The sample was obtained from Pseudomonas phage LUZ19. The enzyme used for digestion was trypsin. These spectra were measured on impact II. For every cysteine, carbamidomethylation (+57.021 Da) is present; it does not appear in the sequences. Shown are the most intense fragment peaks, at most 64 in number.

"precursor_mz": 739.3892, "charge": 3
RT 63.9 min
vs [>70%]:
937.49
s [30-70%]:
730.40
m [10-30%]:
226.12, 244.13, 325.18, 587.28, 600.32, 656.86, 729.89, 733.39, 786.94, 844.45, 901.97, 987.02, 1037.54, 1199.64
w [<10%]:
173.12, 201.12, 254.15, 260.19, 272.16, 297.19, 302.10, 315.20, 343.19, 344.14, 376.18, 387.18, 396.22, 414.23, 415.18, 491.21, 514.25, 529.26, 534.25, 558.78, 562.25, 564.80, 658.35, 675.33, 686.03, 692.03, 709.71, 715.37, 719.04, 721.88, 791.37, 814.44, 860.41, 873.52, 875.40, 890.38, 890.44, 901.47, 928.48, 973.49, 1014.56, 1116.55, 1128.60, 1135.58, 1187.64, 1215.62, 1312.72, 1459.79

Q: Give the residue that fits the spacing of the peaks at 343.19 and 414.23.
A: The distance between the peaks is 71.04, which fits the residue mass of alanine (A), 71.04.

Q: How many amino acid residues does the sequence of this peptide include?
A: The peptide is 21 residues long.

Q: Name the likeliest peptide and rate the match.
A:
#1 AATVADDLFIANLSVKPEADR 99%

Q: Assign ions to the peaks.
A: 937.49 = y17++, 730.40 = y13++, 901.97 = y16++, 987.02 = y18++, 587.28 = y5+, 244.13 = b3+, 325.18 = b4-H2O+, 844.45 = y15++, 733.39 = precursor-H2O+++, 656.86 = y12++, 786.94 = y14++, 1199.64 = y11+, 600.32 = y11++, 226.12 = b3-H2O+, 1037.54 = y19++, 715.37 = y6+, 901.47 = y8+, 1128.60 = y10+, 343.19 = b4+, 1014.56 = y9+, 315.20 = a4+, 1312.72 = y12+, 396.22 = b5-H2O+, 814.44 = y7+, 564.80 = y10++, 415.18 = internal ADDL, 491.21 = internal DDLF, 302.10 = internal ADD, 414.23 = b5+, 387.18 = internal TVAD, 344.14 = internal DDL, 692.03 = y19+++, 658.35 = y18+++, 272.16 = internal ATV, 1459.79 = y13+, 376.18 = internal DLF, 529.26 = b6+, 721.88 = y13-NH3++